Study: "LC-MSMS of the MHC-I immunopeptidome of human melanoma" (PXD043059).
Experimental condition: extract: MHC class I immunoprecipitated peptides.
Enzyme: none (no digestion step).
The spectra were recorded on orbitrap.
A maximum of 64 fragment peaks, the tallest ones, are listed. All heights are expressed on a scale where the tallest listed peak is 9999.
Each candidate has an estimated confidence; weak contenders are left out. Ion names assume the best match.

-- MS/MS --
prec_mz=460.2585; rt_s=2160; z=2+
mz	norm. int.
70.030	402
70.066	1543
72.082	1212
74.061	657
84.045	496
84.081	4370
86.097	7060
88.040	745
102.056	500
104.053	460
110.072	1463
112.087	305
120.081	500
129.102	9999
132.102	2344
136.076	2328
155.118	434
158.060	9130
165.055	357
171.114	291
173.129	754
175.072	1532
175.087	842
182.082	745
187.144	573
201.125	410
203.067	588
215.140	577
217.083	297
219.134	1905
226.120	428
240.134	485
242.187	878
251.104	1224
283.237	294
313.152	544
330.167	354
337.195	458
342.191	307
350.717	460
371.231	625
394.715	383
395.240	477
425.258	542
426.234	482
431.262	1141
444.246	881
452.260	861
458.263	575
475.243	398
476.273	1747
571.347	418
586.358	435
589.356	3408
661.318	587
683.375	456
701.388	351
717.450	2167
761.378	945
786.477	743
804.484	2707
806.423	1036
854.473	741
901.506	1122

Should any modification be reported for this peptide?
No, none.

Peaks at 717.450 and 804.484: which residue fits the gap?
gap=87.034; residue=serine (S); residue mass=87.032

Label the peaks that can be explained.
y(1) +L at 132.102; y(2) +S at 219.134; y(4) +KE at 476.273; y(5) +I at 589.356; y(6) +K at 717.450; y(7) +S at 804.484; b(2) +DS at 203.067; b(4) +KI at 444.246; b(6) +KE at 701.388; b(7)++ +S at 394.715; y(2)-H2O at 201.125; y(3)-H2O at 330.167; y(4)-H2O at 458.263; y(5)-H2O at 571.347; y(6)-NH3++ at 350.717; y(7)-H2O at 786.477; b(3)-H2O at 313.152; b(4)-H2O at 426.234; b(6)-H2O at 683.375; b(6)-H2O++ at 342.191; a(1) at 88.040; a(2) at 175.072; internal IKE at 371.231; imm(E-H2O) at 84.045; imm(K-NH3) at 84.081; imm(L/I) at 86.097; imm(E) at 102.056

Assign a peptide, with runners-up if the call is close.
DSKIKESL (99%)

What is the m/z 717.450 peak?
The identity of the m/z 717.450 peak is y(6): the last 6 residues (KIKESL), charge 1+.

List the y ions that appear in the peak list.
y1, y2, y4, y5, y6 and y7.

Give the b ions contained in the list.
b2, b4, b6 and b7.

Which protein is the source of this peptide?
Oxidation resistance protein 1 (OXR1, Q8N573), residues 279 to 286.